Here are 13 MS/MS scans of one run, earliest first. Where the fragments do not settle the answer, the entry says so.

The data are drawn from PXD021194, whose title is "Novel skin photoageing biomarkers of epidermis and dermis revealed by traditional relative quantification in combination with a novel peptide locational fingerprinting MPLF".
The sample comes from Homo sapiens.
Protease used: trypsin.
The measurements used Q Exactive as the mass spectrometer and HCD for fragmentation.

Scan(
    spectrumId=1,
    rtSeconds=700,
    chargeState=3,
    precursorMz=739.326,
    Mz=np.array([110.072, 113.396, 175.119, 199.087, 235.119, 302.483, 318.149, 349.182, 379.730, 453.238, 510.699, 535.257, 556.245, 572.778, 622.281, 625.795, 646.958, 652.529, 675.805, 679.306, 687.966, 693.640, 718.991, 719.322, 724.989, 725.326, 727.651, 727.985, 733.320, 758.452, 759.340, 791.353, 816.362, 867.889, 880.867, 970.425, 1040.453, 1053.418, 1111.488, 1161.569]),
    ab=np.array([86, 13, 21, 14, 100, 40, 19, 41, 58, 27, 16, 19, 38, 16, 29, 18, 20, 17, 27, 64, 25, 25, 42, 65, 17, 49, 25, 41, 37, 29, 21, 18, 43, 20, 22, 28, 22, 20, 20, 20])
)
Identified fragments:
immonium H	110.072
y1	175.119
b2	235.119
y3	349.182
y11++	556.245
y6	622.281
y19+++	693.640
precursor-H2O+++	733.320
y7	759.340
y8	816.362
y16-NH3++	880.867
y10	1040.453
y11	1111.488
Rank 1: HPGFHQ[Deamidated]EDRASHGHSADSSR, fairly high, 90%
Intensity explained: 40%
Bond coverage: 9 of 19
Precursor neutral mass: 2214.956 Da

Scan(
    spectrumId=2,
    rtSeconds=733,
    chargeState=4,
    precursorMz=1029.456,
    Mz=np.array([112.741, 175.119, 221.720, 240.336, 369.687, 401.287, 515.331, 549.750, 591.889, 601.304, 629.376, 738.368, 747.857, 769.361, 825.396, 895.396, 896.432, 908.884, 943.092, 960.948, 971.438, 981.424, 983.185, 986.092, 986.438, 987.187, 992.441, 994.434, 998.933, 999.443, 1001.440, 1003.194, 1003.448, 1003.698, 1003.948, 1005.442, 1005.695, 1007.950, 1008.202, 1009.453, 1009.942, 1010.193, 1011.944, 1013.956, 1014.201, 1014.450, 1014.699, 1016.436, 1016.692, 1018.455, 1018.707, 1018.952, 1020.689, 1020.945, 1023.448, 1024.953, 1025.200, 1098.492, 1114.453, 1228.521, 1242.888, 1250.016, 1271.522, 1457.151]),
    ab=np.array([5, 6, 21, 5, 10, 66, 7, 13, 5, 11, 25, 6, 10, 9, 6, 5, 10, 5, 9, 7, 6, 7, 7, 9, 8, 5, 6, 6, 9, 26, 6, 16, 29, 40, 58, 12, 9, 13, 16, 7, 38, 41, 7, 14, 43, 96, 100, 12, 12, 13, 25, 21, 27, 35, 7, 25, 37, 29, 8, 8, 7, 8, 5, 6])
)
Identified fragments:
y1	175.119
y7++	369.687
y11++	549.750
y6	601.304
y7	738.368
y15++	769.361
y8	825.396
y9	896.432
y10-NH3	994.434
b9	1016.436
y11	1098.492
b10-NH3	1114.453
Rank 1: QGSYHEQSVDRSGHSGYHHSHTTPQ[Deamidated]GRSDASHGQSGPR with an M+2 precursor, low, 45%; or Q[Deamidated]GSYHEQSVDRSGHSGYHHSHTTPQGRSDASHGQSGPR with an M+2 precursor, very low, 10%; or QGSYHEQ[Deamidated]SVDRSGHSGYHHSHTTPQGRSDASHGQSGPR with an M+2 precursor, very low, 5%
Precursor neutral mass: 4113.795 Da (M+2 peak)

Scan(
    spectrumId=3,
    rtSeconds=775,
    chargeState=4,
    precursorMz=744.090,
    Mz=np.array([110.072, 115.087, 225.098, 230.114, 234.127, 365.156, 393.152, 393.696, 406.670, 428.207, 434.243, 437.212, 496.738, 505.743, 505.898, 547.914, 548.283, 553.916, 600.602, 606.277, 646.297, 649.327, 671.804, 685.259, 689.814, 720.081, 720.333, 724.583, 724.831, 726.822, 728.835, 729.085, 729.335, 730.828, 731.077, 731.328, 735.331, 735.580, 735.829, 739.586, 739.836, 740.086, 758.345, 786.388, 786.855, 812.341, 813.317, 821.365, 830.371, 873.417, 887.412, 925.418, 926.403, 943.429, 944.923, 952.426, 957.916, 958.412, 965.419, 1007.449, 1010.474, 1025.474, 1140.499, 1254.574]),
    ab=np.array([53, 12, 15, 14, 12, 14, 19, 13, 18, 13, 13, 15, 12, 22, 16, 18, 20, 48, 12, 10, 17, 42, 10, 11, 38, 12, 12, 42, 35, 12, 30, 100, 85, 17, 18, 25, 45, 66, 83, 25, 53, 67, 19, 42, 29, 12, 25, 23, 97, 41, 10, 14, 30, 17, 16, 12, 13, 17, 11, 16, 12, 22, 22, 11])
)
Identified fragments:
immonium H	110.072
int. SH	225.098
b4-H2O	393.152
y7++	393.696
y8-H2O++	428.207
y8++	437.212
y9-H2O++	496.738
y9++	505.743
y14+++	505.898
y5	548.283
y16+++	553.916
y12++	646.297
y6	649.327
b6-H2O	685.259
y13++	689.814
precursor-H2O++++	739.586
precursor-NH3++++	739.836
precursor-NH3++++ iso1	740.086
y14++	758.345
y7	786.388
y15++	786.855
b7-H2O	813.317
y16-H2O++	821.365
y16++	830.371
y8	873.417
b8-H2O	926.403
y9	1010.474
b9-H2O	1025.474
b10-H2O	1140.499
Rank 1: Q[Deamidated]GSHYEQLVDRSGHSGSHHSHTTSQGR, low, 40%; or QGSHYEQLVDRSGHSGSHHSHTTSQGR with an M+1 precursor, low, 40%; or QGSHYEQ[Deamidated]LVDRSGHSGSHHSHTTSQGR, very low, 10%
The 1 Da shift has two readings: isotope or deamidation.
Precursor neutral mass: 2972.331 Da

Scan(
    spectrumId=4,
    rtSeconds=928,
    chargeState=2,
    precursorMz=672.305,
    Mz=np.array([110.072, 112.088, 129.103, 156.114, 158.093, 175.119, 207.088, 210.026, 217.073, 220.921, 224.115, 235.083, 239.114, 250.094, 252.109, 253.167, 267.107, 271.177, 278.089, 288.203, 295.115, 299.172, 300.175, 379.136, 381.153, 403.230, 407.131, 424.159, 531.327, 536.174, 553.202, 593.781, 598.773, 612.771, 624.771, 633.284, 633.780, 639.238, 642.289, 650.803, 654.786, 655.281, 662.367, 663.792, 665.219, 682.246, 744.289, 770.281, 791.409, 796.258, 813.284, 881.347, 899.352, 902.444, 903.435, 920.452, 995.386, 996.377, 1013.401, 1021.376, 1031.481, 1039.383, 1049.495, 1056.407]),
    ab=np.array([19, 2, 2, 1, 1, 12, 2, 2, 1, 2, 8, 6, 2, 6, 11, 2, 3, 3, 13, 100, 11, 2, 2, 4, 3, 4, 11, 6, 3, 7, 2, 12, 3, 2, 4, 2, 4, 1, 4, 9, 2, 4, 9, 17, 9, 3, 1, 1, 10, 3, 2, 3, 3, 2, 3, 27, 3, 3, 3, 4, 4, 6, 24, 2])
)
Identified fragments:
immonium H	110.072
immonium R-NH3	112.088
y1-NH3	158.093
y1	175.119
int. HE-CO	239.114
int. HE	267.107
y2-NH3	271.177
b2-NH3	278.089
y2	288.203
b2	295.115
y3	403.230
b3-NH3	407.131
b3	424.159
y4	531.327
b4-NH3	536.174
b4	553.202
y9++	593.781
y5	662.367
precursor-NH3++	663.792
b5-NH3	665.219
b5	682.246
y6	791.409
b6-NH3	796.258
b6	813.284
y7-H2O	902.444
y7	920.452
y8-H2O	1031.481
b8-NH3	1039.383
y8	1049.495
b8	1056.407
Rank 1: [Carbamyl]-NHEEEMKDLR, fairly high, 90%
Intensity explained: 74%
Bond coverage: 9 of 9
Precursor neutral mass: 1342.595 Da

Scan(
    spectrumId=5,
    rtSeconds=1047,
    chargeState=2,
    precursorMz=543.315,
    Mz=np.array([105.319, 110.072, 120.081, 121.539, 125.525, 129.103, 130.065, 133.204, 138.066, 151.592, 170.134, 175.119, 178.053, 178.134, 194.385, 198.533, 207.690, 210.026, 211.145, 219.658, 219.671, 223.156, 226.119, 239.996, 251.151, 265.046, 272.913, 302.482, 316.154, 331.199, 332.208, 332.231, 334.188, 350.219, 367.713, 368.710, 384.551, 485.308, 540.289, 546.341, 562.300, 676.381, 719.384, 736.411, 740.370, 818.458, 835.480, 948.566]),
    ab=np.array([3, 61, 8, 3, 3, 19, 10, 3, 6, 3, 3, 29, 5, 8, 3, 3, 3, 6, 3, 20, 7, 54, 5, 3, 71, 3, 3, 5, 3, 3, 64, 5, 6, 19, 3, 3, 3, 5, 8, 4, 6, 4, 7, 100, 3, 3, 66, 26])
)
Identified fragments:
immonium H	110.072
y1	175.119
a2	223.156
b2	251.151
b3-H2O	332.208
int. PVH	334.188
b3	350.219
y6++	368.710
y4	540.289
b5	546.341
int. PVHLD	562.300
y6-NH3	719.384
y6	736.411
y7-NH3	818.458
y7	835.480
y8	948.566
Rank 1: HLVPVHLDR, high, 99%
Intensity explained: 76%
Bond coverage: 5 of 8
Precursor neutral mass: 1084.615 Da

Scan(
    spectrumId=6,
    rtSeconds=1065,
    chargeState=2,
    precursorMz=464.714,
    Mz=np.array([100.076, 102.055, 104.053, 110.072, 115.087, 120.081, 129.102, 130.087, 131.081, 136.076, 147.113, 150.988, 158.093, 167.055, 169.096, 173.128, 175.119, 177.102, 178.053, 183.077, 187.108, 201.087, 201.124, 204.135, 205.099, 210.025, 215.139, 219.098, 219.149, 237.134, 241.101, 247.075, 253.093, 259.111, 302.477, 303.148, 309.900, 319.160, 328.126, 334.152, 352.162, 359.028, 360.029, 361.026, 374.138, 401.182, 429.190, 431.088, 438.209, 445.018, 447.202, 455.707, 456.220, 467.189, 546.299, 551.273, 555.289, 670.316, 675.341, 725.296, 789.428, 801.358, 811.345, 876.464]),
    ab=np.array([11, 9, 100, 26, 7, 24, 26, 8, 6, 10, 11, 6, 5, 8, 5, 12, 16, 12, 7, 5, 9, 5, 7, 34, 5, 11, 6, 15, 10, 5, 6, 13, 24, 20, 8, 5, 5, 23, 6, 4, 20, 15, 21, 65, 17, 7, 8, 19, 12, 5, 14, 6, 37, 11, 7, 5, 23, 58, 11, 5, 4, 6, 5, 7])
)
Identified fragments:
a1	100.076
immonium M	104.053
immonium H	110.072
y1-H2O	129.102
y1-NH3	130.087
y1	147.113
y2-NH3	187.108
y2	204.135
int. VH	237.134
b2-H2O	241.101
int. MD	247.075
int. HD	253.093
b2	259.111
y3	319.160
int. DVH	352.162
b3	374.138
y7++	401.182
y4-H2O	438.209
precursor-H2O++	455.707
y4	456.220
int. DVHD	467.189
y5	555.289
y6	670.316
b6	725.296
y7	801.358
Rank 1: [Formyl]-VMDVHDGK, fairly high, 85%
Intensity explained: 56%
Bond coverage: 7 of 7
Precursor neutral mass: 927.413 Da

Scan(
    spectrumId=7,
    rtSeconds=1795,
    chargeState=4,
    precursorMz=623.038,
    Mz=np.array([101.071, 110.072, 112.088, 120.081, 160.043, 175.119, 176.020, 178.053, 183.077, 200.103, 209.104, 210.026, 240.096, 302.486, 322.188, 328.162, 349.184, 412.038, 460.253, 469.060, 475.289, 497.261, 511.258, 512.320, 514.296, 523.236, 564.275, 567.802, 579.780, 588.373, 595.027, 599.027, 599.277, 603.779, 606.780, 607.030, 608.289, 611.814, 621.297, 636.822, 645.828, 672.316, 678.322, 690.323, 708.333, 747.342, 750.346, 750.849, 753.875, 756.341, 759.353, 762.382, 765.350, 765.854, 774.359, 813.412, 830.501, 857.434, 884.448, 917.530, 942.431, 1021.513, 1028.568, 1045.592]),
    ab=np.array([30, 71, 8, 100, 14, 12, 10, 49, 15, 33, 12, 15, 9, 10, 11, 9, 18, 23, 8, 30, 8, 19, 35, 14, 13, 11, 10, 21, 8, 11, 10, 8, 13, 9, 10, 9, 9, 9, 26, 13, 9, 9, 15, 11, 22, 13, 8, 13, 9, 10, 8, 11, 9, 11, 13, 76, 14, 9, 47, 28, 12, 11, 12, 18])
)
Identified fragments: none
Rank 1: unknown
Precursor neutral mass: 2488.123 Da

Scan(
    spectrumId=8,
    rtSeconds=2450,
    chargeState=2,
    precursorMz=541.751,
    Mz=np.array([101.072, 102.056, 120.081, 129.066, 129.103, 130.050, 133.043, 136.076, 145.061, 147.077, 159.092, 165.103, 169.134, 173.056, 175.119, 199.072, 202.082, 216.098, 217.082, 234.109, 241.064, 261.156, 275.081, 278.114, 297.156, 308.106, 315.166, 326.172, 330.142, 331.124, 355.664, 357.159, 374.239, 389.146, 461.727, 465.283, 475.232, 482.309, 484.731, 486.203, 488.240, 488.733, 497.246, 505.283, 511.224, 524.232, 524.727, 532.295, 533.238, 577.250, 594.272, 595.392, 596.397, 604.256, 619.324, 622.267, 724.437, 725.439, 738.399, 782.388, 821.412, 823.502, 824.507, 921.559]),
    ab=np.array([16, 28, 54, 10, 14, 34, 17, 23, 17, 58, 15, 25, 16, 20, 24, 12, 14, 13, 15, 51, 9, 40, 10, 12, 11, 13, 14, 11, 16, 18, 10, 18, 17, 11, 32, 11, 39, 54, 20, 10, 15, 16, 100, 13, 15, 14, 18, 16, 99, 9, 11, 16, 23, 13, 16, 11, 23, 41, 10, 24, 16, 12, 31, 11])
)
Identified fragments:
immonium Q	101.072
immonium E	102.056
y1-H2O	129.103
immonium Y	136.076
a1	145.061
b1	173.056
y3	261.156
y4	374.239
y5	505.283
precursor-NH3++	533.238
y6	619.324
y7	782.388
Rank 1: [Carbamyl]-EQYNMLGGK, medium, 75%
Precursor neutral mass: 1081.487 Da

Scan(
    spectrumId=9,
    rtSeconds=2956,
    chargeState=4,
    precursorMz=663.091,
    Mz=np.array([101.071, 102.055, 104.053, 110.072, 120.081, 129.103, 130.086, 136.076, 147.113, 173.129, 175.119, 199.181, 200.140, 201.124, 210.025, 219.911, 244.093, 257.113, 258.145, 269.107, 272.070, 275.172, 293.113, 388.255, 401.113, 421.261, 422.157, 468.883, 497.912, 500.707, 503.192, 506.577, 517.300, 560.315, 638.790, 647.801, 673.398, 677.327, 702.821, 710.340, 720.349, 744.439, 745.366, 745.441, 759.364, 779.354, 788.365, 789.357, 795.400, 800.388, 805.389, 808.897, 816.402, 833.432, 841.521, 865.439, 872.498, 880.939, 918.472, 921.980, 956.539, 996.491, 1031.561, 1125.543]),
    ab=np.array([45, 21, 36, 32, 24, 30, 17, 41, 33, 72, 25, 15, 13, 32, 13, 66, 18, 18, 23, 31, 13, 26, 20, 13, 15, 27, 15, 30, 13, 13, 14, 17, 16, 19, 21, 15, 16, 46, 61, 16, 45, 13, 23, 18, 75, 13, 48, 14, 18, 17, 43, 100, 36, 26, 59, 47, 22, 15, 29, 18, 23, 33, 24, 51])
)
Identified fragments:
immonium Q	101.071
immonium E	102.055
immonium M	104.053
immonium H	110.072
y1-H2O	129.103
y1-NH3	130.086
y1	147.113
int. DQ	244.093
y2-NH3	258.145
y2	275.172
y3	388.255
b11+++	468.883
b4	503.192
b12+++	506.577
y4	517.300
b10++	638.790
y5	677.327
b11++	702.821
b12++	759.364
y6-NH3	788.365
b13-NH3++	800.388
y6	805.389
b13++	808.897
b14++	865.439
y7	918.472
b15++	921.980
y8	1031.561
Rank 1: MDQQIKEHEHQLVLLQC[Carbamidomethyl]EIQK with an M+2 precursor, high, 99%
Intensity explained: 49%
Bond coverage: 12 of 20
Precursor neutral mass: 2648.335 Da (M+2 peak)

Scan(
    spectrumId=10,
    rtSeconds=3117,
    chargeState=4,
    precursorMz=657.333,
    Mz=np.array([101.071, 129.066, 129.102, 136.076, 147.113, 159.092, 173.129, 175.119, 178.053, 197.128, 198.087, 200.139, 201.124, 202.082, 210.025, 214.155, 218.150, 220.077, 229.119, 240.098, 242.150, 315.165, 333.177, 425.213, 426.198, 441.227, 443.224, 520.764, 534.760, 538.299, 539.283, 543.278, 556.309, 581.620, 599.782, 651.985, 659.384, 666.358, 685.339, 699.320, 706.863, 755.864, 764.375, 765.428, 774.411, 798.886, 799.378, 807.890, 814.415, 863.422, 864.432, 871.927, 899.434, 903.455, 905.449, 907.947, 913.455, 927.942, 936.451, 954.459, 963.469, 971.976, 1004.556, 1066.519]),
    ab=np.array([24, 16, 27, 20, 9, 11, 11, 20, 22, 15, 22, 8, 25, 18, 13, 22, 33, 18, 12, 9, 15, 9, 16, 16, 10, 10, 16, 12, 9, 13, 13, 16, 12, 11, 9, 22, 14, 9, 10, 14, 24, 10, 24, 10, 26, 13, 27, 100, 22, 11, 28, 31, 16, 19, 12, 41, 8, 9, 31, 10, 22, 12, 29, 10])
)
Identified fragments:
a1	101.071
y1-H2O	129.102
y1	147.113
y2-H2O	200.139
y2-NH3	201.124
int. SN	202.082
a2	214.155
y2	218.150
b2	242.150
y3-H2O	315.165
y3	333.177
b4-H2O	425.213
b4-NH3	426.198
b4	443.224
b5-H2O	538.299
b5-NH3	539.283
b5	556.309
b6-H2O	666.358
y13++	706.863
y14-NH3++	755.864
y14++	764.375
y15-H2O++	798.886
y15-NH3++	799.378
y15++	807.890
y16++	864.432
y17-NH3++	899.434
y17++	907.947
y18-NH3++	963.469
y18++	971.976
Rank 1: QISNLQQSISDAEQRGEN[Ammonia-loss]ALKDAK, low, 55%; or QISNLQQSISDAEQ[Ammonia-loss]RGENALKDAK, very low, 15%
The peaks do not settle the modification site.
Precursor neutral mass: 2625.303 Da

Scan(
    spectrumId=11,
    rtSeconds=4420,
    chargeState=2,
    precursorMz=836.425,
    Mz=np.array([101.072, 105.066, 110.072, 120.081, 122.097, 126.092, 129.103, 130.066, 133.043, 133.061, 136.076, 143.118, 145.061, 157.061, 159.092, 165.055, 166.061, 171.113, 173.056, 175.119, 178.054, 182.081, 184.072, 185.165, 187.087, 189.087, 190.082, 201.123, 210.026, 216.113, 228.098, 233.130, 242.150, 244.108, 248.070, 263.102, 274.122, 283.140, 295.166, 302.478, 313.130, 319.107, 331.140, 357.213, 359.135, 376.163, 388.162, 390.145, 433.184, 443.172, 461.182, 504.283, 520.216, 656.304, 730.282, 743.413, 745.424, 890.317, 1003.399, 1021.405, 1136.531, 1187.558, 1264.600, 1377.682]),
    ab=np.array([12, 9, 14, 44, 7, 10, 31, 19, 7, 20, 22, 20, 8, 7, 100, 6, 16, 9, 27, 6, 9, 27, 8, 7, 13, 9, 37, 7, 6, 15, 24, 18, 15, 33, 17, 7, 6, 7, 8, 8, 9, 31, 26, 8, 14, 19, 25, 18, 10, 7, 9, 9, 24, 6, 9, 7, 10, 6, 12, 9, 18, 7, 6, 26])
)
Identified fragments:
immonium Q	101.072
immonium F	120.081
immonium C(cam)	133.043
immonium Y	136.076
y1	182.081
y2	295.166
b3	357.213
b4	504.283
b6	745.424
b10	1136.531
b13	1377.682
Rank 1: IKDFLQGSSC[Carbamidomethyl]IAGIY, fairly high, 90%
Intensity explained: 19%
Bond coverage: 6 of 14
Precursor neutral mass: 1670.835 Da

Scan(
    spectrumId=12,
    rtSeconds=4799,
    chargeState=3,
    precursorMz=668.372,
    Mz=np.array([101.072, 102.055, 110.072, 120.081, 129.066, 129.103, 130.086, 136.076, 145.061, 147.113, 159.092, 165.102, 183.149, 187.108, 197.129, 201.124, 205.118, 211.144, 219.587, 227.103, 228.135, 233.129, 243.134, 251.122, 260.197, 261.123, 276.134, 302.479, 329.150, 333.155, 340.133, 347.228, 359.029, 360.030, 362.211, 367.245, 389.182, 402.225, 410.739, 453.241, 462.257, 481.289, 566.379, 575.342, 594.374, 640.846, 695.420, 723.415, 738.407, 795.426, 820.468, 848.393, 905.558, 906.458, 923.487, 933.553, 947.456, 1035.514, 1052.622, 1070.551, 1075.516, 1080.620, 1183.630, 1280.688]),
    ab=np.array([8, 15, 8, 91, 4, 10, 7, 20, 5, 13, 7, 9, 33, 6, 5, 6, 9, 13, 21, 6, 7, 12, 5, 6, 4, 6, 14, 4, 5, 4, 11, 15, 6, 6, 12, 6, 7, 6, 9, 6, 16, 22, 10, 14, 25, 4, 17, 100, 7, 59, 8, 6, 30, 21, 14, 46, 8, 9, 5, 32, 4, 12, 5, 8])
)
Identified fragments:
immonium Q	101.072
immonium E	102.055
immonium F	120.081
y1-H2O	129.103
y1-NH3	130.086
immonium Y	136.076
y1	147.113
int. PI-CO	183.149
int. SL	201.124
int. PI	211.144
int. EP	227.103
int. IN	228.135
int. LE	243.134
y2	260.197
int. FQ	276.134
int. FQG	333.155
y3	347.228
b6++	362.211
b3	367.245
b7-NH3++	402.225
b7++	410.739
y8-H2O++	453.241
y4	462.257
b4	481.289
a5	566.379
y5	575.342
b5	594.374
y11++	640.846
a6	695.420
b6	723.415
y6	738.407
y7	795.426
b7	820.468
a8	905.558
y8-NH3	906.458
y8	923.487
b8	933.553
a9	1052.622
y9	1070.551
b9	1080.620
y10	1183.630
y11	1280.688
Rank 1: RPINLEPIFQGYIDSLK, high, 99%
Intensity explained: 82%
Bond coverage: 14 of 16
Precursor neutral mass: 2002.094 Da

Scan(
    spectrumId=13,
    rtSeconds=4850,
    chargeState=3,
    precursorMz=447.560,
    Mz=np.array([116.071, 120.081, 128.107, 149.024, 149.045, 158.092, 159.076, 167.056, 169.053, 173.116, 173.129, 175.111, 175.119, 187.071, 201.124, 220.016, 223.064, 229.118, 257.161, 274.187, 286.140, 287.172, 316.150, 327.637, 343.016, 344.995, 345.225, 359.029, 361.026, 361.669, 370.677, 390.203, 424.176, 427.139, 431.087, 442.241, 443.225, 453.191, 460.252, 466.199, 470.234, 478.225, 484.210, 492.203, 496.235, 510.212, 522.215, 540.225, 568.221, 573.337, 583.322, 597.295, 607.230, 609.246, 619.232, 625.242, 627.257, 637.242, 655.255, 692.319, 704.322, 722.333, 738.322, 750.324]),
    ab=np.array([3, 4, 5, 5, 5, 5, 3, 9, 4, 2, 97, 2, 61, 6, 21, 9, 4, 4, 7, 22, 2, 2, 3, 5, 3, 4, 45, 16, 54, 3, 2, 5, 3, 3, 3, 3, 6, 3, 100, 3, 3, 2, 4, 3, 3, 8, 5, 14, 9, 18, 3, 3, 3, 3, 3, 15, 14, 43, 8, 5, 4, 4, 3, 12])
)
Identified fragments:
y1-NH3	158.092
int. DA-CO	159.076
y3++	173.116
a2	173.129
y1	175.119
int. DA	187.071
b2	201.124
int. LD	229.118
y2-NH3	257.161
y2	274.187
int. DAV	286.140
y5++	287.172
int. LDS	316.150
y3	345.225
y4-H2O	442.241
y4-NH3	443.225
b4	453.191
y4	460.252
a5	540.225
b5	568.221
y5	573.337
a6	627.257
b6-H2O	637.242
b6	655.255
b7-H2O	750.324
Rank 1: SLDLDSIIDAVR, carrying an aluminium ion in place of three protons (+23.958 Da) at an undetermined site, fairly high, 90%
Precursor neutral mass: 1339.658 Da